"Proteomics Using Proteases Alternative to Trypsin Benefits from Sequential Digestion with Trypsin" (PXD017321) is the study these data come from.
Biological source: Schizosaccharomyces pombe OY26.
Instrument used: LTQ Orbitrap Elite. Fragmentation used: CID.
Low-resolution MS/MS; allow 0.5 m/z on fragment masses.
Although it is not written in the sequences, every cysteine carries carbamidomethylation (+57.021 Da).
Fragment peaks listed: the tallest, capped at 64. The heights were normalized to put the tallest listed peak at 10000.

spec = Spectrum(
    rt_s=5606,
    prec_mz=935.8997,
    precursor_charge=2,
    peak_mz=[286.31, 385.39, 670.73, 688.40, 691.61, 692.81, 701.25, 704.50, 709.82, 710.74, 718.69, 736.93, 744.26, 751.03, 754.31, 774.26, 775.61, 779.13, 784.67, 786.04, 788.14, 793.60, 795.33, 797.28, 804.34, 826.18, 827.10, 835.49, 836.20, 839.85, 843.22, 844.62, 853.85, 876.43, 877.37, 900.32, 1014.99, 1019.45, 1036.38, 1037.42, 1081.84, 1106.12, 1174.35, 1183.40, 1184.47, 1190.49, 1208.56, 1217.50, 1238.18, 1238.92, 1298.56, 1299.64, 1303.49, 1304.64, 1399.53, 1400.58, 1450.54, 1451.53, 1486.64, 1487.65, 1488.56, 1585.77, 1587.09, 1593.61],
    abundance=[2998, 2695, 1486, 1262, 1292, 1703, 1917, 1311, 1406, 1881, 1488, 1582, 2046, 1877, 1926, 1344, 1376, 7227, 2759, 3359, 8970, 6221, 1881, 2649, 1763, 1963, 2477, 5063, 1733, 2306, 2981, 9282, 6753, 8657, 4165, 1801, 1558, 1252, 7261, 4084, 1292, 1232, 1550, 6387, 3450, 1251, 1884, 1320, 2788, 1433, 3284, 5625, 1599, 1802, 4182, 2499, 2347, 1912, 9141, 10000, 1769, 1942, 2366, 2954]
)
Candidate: DAVVSTDFCGDNHSSIF, probability 99%
Modified residues: only the fixed ones | Monoisotopic mass: 1869.7839 Da | Intensity explained: 44% | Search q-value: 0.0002 | Species: Schizosaccharomyces pombe | Observed mass: 1869.785 Da
Peak annotations:
m/z 286.31: b3+
m/z 385.39: b4+
m/z 688.40: b7+
m/z 704.50: y6+
m/z 793.60: y14++
m/z 835.49: b8+
m/z 843.22: y15++
m/z 876.43: y8+
m/z 877.37: y8+ iso1
m/z 1019.45: y9-NH3+
m/z 1036.38: y9+
m/z 1037.42: y9+ iso1
m/z 1183.40: y10+
m/z 1184.47: y10+ iso1
m/z 1298.56: y11+
m/z 1399.53: y12+
m/z 1486.64: y13+
m/z 1487.65: b14-H2O+
m/z 1488.56: b14-H2O+ iso1
m/z 1585.77: y14+